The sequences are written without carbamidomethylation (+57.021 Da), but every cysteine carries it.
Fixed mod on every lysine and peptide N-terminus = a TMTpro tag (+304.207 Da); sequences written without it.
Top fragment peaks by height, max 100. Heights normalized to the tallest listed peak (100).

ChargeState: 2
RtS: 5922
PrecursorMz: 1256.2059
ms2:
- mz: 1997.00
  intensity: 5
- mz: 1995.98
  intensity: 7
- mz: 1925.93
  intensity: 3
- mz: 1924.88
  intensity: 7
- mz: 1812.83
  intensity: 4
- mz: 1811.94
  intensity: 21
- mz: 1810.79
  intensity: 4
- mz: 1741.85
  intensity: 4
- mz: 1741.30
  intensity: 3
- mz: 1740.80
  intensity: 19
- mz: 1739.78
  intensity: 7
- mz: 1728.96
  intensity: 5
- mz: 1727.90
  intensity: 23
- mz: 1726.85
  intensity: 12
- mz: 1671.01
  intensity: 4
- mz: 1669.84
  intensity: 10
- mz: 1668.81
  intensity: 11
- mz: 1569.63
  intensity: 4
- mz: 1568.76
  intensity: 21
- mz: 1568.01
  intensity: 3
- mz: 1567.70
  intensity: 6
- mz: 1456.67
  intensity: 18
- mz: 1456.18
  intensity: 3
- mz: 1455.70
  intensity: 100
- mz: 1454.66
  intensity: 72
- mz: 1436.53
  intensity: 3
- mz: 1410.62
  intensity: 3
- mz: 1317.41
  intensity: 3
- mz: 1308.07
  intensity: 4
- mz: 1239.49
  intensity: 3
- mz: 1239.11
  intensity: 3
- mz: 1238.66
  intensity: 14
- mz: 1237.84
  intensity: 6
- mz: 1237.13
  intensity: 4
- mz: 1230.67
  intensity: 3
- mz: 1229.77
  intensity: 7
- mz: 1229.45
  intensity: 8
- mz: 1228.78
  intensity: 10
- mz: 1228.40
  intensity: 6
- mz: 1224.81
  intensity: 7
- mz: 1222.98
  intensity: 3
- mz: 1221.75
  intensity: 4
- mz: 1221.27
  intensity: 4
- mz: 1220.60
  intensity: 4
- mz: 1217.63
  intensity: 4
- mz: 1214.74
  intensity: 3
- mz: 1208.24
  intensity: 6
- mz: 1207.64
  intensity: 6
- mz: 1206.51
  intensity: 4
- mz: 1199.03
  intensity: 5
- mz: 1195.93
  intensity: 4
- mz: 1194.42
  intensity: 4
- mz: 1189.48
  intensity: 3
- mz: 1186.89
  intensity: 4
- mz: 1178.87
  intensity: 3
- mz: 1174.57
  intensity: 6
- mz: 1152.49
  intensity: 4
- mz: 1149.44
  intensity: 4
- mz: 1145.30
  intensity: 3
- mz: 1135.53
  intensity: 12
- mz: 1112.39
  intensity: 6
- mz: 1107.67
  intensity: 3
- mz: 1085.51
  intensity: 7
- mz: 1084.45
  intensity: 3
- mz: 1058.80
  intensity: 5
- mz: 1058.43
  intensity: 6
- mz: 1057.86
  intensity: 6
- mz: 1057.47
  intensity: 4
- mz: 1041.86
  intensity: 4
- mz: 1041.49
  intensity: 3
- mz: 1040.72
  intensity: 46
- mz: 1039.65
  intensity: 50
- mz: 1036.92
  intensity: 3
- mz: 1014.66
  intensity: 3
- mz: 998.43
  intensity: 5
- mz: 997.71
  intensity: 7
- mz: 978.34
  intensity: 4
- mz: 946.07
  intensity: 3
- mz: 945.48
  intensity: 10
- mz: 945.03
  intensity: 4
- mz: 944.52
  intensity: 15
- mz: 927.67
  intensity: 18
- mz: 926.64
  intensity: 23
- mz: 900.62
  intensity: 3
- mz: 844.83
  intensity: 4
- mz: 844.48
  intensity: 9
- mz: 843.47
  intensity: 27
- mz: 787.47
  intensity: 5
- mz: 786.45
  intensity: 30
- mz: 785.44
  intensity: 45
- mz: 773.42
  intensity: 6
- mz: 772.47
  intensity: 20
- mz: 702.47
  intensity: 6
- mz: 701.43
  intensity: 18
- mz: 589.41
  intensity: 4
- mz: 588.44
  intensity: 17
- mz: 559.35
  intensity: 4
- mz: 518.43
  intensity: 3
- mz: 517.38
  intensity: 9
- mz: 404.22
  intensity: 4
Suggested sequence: VLALAATLPEGSSPDPESLLAR 0.99
Explained intensity: 38%
Bond coverage: 11 of 21
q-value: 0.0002
Protein: Putative DNA-binding protein (KY5_3644, A0A291QAL0)
Residues: 448-469
Organism: Streptomyces formicae
Measured neutral mass: 2510.397 Da
Residues whose order the peaks leave open: P9-S12, S13-D15, P16-E17, S18-R22
What each peak is:
1454.66: y14
1039.65: b8-18
785.44: y7
843.47: b6
926.64: b7-18
772.47: b5
701.43: b4
588.44: b3
944.52: b7
1726.85: b15
1668.81: y16
1669.84: y16 13C
517.38: b2
844.48: b6 13C
1739.78: y17
773.42: b5 13C
702.47: b4 13C
1567.70: y15
559.35: y5
404.22: b1
589.41: b3 13C
1810.79: y18
1084.45: y10
518.43: b2 13C

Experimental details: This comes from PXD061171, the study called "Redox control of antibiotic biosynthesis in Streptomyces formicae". organism=Streptomyces formicae. The study examines how the formicamycin biosynthetic gene cluster in Streptomyces formicae is regulated by its pathway-specific regulators, including the redox-sensitive MarR-family repressor ForJ. Whole-cell proteomics compared wild type with a forJ deletion mutant grown on solid medium, using TMT16plex multiplexing with high-pH reversed-phase fractionation. Sample details: material: whole-cell biomass; medium: SFM agar; time: 5 days growth. Proteins were digested with trypsin. Fragment spectra were generated by CID and measured on Orbitrap Eclipse. Fragment m/z values are accurate only to about 0.5.